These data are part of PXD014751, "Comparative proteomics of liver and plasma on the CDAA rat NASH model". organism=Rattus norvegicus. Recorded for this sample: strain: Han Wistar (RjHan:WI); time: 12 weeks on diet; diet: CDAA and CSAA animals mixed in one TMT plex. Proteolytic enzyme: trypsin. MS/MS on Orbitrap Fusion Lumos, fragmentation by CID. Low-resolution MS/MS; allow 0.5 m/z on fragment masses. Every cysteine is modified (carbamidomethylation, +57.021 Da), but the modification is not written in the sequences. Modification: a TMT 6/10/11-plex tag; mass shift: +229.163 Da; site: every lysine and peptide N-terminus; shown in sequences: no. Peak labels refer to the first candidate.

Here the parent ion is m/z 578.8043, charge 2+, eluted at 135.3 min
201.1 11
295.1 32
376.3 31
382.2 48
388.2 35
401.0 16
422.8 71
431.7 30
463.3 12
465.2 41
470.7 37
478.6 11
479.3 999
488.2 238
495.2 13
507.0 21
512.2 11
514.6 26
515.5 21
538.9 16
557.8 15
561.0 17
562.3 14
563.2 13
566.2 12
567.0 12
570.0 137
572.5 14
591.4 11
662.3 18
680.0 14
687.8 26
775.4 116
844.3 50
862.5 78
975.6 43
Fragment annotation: y2 +LY (295.1), y3 +S (382.2), b5 (662.3), b6 +I (775.4), b7 +S (862.5), b8 +L (975.6), b7-H2O (844.3), a2 (376.3), a3 (463.3), precursor-H2O++ (570.0)
Ranked matches:
#1 SSSGNISLY [secure, 99%]
Modified residues: only the fixed ones
Formula: C47[13C]4H82N11[15N]O18
Explained intensity: 24%
Cleavages seen: 4 of 8
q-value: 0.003
Neutral mass: 1155.594 Da